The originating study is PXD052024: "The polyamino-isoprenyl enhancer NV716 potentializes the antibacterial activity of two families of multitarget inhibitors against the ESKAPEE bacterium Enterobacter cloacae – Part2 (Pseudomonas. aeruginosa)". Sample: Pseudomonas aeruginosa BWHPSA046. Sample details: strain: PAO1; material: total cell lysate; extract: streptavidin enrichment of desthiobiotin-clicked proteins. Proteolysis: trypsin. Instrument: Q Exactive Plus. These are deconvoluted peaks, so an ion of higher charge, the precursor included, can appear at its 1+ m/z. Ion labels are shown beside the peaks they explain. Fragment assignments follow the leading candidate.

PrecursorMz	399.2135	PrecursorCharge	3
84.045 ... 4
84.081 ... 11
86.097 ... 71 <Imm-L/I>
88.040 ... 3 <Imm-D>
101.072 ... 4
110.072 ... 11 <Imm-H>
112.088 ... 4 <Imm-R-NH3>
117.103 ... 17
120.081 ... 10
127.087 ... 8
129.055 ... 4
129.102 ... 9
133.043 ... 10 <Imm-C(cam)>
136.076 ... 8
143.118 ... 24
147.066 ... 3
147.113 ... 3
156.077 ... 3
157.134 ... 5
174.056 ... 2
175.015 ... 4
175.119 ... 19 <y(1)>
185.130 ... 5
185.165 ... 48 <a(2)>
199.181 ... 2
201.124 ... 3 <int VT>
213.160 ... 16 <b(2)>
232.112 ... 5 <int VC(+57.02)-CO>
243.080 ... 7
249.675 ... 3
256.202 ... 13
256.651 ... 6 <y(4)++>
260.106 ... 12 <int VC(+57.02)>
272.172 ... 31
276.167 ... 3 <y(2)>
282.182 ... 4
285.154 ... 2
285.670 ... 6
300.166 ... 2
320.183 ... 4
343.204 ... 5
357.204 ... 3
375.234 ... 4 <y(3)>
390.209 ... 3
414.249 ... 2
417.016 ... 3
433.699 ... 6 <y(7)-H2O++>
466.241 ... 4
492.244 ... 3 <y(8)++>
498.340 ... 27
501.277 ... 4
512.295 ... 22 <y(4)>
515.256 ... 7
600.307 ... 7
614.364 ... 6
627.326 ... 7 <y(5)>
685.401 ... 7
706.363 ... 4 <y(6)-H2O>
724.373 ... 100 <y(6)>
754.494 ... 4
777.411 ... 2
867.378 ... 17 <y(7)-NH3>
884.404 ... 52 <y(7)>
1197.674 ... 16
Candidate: VLVC(+57.02)PDHVTR
Match confidence: confident
Monoisotopic mass: 1194.6179 Da
Error: +0.6 ppm
Matched intensity: 59%
Cleavages seen: 8 of 9
Source protein: N-acetylmuramic acid 6-phosphate phosphatase (mupP, Q9HZ62)
Position in protein: 135-144